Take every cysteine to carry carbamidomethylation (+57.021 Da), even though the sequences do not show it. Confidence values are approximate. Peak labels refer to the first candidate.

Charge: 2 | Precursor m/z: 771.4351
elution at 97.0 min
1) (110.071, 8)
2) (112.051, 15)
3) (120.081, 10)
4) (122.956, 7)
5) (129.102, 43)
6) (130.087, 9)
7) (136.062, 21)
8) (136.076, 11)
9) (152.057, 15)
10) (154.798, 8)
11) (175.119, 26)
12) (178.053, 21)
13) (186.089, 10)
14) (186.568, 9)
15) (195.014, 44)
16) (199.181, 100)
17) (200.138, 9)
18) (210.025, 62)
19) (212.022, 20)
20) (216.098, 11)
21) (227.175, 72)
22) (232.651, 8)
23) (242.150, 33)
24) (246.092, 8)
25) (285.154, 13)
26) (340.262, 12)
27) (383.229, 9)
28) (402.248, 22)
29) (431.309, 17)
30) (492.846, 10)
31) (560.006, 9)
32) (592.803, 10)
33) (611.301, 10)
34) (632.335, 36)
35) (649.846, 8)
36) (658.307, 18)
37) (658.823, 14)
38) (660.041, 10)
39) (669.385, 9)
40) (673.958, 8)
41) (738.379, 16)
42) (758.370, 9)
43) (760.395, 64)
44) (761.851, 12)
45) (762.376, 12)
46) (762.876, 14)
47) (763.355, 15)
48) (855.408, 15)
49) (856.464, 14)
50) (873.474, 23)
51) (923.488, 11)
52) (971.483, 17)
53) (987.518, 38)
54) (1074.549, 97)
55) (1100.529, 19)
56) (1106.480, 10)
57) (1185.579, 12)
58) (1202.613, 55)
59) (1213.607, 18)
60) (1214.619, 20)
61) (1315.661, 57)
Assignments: 175.119: y1 | 199.181: a2 | 216.098: internal QS | 227.175: b2 | 242.150: internal LQ | 340.262: b3 | 402.248: y3 | 592.803: y10-H2O^2 | 632.335: y5 | 649.846: y11-NH3^2 | 669.385: b6 | 760.395: y6 | 856.464: y7-NH3 | 873.474: y7 | 987.518: y8 | 1074.549: y9 | 1185.579: y10-NH3 | 1202.613: y10
Top hit: LILQSNIQTENLR
ID confidence: very strong, 99%
Next best: none found
Mass error: -1.1 ppm; Explained intensity: 48%; Bonds covered: 9 of 12; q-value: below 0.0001; Observed mass: 1540.856 Da

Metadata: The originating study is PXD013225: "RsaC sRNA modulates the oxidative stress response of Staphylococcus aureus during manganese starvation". Organism of origin: Staphylococcus aureus. Experimental condition: material: cytoplasmic proteins; method: label-free nanoLC-MS/MS. Enzyme: trypsin.